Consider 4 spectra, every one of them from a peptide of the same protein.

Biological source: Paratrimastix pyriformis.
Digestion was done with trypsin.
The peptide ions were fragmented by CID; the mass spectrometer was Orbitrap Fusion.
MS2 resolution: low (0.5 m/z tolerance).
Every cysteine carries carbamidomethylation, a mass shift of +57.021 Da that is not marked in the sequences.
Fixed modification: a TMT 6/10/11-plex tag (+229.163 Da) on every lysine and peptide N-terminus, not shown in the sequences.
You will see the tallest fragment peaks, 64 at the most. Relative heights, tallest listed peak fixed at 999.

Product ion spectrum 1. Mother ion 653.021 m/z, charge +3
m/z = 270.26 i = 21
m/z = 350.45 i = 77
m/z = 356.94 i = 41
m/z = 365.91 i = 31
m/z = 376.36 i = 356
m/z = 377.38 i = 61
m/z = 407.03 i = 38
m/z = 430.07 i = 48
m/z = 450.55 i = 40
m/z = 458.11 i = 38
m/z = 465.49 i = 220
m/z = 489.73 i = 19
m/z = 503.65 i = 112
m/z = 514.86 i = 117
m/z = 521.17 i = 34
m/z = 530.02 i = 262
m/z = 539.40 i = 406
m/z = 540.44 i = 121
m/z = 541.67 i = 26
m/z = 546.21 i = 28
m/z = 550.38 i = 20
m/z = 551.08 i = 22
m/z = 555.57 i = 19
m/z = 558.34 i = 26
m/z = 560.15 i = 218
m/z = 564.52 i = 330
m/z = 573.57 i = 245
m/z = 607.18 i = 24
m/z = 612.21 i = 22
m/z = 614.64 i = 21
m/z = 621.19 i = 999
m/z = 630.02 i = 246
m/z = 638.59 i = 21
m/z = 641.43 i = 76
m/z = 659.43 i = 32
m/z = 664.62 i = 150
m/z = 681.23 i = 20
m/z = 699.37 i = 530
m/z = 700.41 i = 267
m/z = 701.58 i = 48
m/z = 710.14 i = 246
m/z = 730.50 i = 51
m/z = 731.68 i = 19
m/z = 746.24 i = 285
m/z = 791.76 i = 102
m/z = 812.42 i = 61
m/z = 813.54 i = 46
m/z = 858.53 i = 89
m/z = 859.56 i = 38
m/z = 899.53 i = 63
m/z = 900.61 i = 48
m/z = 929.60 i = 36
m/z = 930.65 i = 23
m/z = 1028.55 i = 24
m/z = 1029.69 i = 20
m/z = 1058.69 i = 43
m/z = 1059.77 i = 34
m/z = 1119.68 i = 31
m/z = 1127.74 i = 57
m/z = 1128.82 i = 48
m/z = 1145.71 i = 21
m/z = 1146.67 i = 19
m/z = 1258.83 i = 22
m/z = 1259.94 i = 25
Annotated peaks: y1 = 376.36 | y2 = 539.40 | y2(2+) = 270.26 | y3 = 699.37 | y4 = 812.42 | y5 = 899.53 | y6 = 1028.55 | y6(2+) = 514.86 | y7(2+) = 550.38 | b4 = 558.34 | b5 = 659.43 | b6 = 730.50 | b7 = 858.53 | b8 = 929.60 | b8(2+) = 465.49 | b9 = 1058.69 | b9(2+) = 530.02 | b10 = 1145.71 | b10(2+) = 573.57 | b11 = 1258.83 | b11(2+) = 630.02 | b12(2+) = 710.14 | b13(2+) = 791.76 | b10-18(2+) = 564.52 | b11-18(2+) = 621.19 | y1 iso1 = 377.38 | y2 iso1 = 540.44 | b6 iso1 = 731.68 | b7 iso1 = 859.56 | b8 iso1 = 930.65 | y6 iso1 = 1029.69 | b9 iso1 = 1059.77 | b10 iso1 = 1146.67
Proposed peptide: GLSATAQAESLCYK
Confidence: confident, 99%
Runners-up: none close

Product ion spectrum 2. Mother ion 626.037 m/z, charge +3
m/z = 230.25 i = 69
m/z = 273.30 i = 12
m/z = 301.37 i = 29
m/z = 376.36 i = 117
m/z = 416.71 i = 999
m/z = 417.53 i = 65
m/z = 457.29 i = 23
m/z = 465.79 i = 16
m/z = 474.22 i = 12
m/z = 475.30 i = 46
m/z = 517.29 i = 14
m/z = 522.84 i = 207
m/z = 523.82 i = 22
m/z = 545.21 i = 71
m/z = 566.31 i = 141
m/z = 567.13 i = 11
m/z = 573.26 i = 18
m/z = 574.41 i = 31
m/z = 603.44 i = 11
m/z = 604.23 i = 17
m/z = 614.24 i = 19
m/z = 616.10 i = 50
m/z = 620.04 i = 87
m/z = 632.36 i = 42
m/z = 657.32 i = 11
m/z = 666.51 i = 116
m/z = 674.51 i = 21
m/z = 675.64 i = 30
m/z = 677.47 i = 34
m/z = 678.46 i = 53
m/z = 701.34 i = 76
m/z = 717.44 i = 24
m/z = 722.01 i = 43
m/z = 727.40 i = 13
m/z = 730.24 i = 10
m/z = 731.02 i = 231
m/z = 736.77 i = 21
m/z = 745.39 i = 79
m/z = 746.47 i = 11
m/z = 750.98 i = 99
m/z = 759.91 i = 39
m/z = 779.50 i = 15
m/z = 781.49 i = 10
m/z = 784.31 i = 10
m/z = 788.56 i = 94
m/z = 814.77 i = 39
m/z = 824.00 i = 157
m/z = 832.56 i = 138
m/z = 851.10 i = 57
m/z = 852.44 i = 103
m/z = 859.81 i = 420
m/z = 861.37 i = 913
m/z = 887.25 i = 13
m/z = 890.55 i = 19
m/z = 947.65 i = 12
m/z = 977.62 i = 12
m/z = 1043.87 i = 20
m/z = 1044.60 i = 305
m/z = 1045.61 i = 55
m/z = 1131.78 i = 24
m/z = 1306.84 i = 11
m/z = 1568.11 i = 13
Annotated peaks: y1 = 376.36 | y2 = 475.30 | y3 = 832.56 | y6 = 1131.78 | y6(2+) = 566.31 | y8(2+) = 666.51 | y9(2+) = 731.02 | y10(2+) = 788.56 | b1 = 301.37 | b3 = 545.21 | b4 = 632.36 | b5 = 745.39 | b6(2+) = 416.71 | b9(2+) = 701.34 | b10(2+) = 750.98 | y2-18 = 457.29 | y9-18(2+) = 722.01 | y5(2+) or b8(2+) = 522.84 | y5 or b8 = 1044.60 | parent-18(3+) = 620.04 | b5 iso1 = 746.47
Proposed peptide: ADESISPDKVK
Confidence: confident, 99%
Runners-up: none close

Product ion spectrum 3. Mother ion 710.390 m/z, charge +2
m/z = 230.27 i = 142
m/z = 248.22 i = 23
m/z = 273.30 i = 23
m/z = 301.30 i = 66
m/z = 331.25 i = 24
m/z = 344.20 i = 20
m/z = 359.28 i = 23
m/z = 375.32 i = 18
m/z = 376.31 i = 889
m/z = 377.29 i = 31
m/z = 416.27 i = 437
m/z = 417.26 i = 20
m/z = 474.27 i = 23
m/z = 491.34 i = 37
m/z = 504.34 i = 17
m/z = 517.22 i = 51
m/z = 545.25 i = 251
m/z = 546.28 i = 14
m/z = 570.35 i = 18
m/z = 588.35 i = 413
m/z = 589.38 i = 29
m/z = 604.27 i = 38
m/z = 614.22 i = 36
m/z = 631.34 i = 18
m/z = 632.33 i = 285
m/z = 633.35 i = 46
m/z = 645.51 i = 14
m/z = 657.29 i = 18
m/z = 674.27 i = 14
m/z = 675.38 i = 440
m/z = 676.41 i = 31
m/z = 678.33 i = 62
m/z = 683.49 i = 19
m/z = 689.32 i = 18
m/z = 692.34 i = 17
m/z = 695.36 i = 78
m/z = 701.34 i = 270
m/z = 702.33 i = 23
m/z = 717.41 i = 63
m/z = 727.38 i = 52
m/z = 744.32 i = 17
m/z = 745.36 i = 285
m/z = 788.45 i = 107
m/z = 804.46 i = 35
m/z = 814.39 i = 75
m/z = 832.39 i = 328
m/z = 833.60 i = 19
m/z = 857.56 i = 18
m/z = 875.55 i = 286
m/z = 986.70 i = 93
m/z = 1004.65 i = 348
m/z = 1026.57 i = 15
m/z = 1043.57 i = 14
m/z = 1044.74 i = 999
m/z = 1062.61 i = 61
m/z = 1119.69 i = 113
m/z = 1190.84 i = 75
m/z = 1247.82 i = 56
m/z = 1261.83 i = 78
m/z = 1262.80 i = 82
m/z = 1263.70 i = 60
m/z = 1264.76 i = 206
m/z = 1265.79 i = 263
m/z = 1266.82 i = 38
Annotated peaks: y1 = 376.31 | y2 = 491.34 | y3 = 588.35 | y4 = 675.38 | y5 = 788.45 | y6 = 875.55 | y7 = 1004.65 | y8 = 1119.69 | b1 = 301.30 | b2 = 416.27 | b3 = 545.25 | b4 = 632.33 | b5 = 745.36 | b6 = 832.39 | b8 = 1044.74 | y1-17 = 359.28 | y2-17 = 474.27 | y7-18 = 986.70 | b4-18 = 614.22 | b5-18 = 727.38 | b6-18 = 814.39 | a1 = 273.30 | a3 = 517.22 | a4 = 604.27 | a5 = 717.41 | a6 = 804.46 | parent-18(2+) = 701.34 | y1 iso1 = 377.29 | b2 iso1 = 417.26 | b3 iso1 = 546.28 | y3 iso1 = 589.38 | b4 iso1 = 633.35 | y4 iso1 = 676.41
Proposed peptide: ADESISPDK
Confidence: confident, 99%
Runners-up: none close

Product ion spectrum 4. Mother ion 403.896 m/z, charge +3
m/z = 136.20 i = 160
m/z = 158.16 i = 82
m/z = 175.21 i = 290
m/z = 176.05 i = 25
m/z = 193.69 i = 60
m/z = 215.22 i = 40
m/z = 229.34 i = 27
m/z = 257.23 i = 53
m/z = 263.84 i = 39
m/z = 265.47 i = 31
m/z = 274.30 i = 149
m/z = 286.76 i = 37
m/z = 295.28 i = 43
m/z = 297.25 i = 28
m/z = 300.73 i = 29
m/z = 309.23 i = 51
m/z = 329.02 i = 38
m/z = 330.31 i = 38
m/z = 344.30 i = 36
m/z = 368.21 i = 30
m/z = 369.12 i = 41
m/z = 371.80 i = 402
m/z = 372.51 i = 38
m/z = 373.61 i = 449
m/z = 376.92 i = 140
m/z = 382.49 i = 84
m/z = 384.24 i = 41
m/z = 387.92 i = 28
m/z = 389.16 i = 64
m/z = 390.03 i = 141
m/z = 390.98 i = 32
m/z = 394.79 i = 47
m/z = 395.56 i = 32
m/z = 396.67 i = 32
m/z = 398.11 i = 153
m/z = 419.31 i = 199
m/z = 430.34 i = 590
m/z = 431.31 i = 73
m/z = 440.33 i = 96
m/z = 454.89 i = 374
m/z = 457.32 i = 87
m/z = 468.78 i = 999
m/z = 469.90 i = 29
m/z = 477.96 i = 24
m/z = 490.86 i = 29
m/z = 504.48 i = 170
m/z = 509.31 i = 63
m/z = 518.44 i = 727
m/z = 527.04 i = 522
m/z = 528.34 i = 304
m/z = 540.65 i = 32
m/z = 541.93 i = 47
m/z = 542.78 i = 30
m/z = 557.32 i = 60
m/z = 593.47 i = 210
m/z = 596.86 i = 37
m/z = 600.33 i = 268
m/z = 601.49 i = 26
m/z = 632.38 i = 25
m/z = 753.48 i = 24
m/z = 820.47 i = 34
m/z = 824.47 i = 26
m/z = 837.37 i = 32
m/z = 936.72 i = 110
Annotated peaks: y1 = 175.21 | y2 = 274.30 | y4 = 430.34 | y5 = 593.47 | y5(2+) = 297.25 | y6 = 753.48 | y7 = 824.47 | b2 = 457.32 | b3(2+) = 309.23 | b5(2+) = 419.31 | b6 = 936.72 | b6(2+) = 468.78 | b7(2+) = 518.44 | y1-17 = 158.16 | y2-17 = 257.23 | b2-17 = 440.33 | b3-17 = 600.33 | b5-17 = 820.47 | parent-18(3+) = 398.11 | Imm-Y = 136.20 | y4 iso1 = 431.31 | b3-17 iso1 = 601.49
Proposed peptide: RACYGVVR
Confidence: confident, 99%
Runners-up: none close

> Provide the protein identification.
40S ribosomal protein S3 (PAPYR_4798, A0ABQ8ULE9).

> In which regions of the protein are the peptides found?
GLSATAQAESLCYK (97-110), RACYGVVR (119-126), ADESISPDK (217-225), ADESISPDKVK (217-227).

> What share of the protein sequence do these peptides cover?
33 of 264 residues; coverage 12%.